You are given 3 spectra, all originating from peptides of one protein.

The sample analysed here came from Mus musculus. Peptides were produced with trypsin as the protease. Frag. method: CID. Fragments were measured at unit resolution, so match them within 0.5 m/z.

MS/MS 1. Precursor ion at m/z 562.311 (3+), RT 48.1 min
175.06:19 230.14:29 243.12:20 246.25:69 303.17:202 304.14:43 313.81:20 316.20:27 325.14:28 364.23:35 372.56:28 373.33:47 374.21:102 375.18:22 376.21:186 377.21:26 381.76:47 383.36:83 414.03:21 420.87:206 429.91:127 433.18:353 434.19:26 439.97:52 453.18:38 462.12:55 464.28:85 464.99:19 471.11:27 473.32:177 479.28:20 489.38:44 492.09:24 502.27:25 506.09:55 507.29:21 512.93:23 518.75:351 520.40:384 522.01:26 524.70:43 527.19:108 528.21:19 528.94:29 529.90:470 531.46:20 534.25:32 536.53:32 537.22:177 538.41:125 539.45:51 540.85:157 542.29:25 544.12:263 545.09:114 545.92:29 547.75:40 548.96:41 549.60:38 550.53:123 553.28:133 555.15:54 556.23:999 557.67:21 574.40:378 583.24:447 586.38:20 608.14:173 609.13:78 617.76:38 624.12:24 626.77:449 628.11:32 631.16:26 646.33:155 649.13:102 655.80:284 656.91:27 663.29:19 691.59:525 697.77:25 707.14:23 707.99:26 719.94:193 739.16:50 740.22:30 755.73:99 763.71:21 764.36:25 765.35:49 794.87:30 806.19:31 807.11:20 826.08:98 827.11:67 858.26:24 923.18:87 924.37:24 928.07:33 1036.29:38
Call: [TMT6plex]-TFETSQLESGK[TMT6plex]
Confidence: secure
Assigned peaks: a1 (303.17) | y1 (376.21) | y1 M+1 (377.21) | y5++ (381.76) | y2 (433.18) | y2 M+1 (434.19) | y7++ (489.38) | y3-H2O (502.27) | b7++ (518.75) | y3 (520.40) | prec-H2O+++ (556.23) | b8-H2O++ (574.40) | b8++ (583.24) | b9++ (626.77) | b10-H2O++ (646.33) | y4 (649.13) | b10++ (655.80) | b6 (923.18) | b6 M+1 (924.37)

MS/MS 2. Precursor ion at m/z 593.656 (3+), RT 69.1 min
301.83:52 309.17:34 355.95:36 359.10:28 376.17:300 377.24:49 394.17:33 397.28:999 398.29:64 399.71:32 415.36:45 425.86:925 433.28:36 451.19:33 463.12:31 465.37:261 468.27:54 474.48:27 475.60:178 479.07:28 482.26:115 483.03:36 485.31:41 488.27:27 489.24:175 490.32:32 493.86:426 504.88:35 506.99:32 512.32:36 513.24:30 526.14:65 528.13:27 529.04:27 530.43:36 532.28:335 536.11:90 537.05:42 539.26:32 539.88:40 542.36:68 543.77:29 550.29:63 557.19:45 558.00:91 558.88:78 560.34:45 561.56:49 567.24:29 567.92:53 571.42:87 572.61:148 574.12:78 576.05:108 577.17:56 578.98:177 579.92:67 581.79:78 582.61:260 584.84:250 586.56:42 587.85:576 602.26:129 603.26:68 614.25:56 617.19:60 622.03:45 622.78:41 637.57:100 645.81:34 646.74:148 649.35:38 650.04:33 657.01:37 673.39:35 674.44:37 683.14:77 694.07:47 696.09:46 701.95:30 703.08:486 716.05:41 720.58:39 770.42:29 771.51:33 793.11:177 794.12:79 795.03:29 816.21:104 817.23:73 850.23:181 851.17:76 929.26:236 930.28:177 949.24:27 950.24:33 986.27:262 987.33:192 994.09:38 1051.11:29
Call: [TMT6plex]-ASLLSDLGPC[Carbamidomethyl]C[Carbamidomethyl]K[TMT6plex]
Confidence: secure
Assigned peaks: y1 (376.17) | y1 M+1 (377.24) | y4++ (397.28) | y5++ (425.86) | b7++ (465.37) | y6++ (482.26) | b8++ (493.86) | y2 (536.11) | y2 M+1 (537.05) | prec-H2O+++ (587.85) | b4 (614.25) | y4 (793.11) | y4 M+1 (794.12) | b6 (816.21) | y5 (850.23) | y5 M+1 (851.17) | b7 (929.26) | b7 M+1 (930.28) | b8 (986.27) | b8 M+1 (987.33)

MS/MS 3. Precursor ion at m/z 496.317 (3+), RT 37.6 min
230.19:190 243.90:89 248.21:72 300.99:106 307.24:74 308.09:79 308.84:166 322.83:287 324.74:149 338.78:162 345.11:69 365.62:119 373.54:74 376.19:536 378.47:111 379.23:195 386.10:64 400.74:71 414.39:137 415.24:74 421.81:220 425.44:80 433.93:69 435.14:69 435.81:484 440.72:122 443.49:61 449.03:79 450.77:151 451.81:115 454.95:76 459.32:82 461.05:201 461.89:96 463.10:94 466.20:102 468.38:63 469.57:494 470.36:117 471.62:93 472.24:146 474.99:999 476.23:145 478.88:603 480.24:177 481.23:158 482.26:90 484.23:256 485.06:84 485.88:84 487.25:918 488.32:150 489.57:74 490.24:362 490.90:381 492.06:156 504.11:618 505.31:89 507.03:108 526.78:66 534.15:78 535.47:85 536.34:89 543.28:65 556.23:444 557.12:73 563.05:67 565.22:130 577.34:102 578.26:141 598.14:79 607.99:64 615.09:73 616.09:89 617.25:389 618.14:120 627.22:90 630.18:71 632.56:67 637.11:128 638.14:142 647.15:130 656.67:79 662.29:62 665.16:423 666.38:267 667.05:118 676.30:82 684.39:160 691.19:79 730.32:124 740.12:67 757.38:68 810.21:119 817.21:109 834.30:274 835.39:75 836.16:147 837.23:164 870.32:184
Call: [TMT6plex]-REEIIIQK[TMT6plex]
Confidence: secure
Assigned peaks: y4++ (365.62) | y1 (376.19) | b4++ (379.23) | b1 (386.10) | b5++ (435.81) | a2 or y6++ (487.25) | prec-H2O+++ (490.24) | y2 (504.11) | y2 M+1 (505.31) | b7++ (556.23) | y3 (617.25) | y3 M+1 (618.14) | b3-NH3 (627.22) | y4 (730.32) | b4 (757.38) | b5 (870.32)

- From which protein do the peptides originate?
  Zinc finger CCCH domain-containing protein 13 (Zc3h13, E9Q784).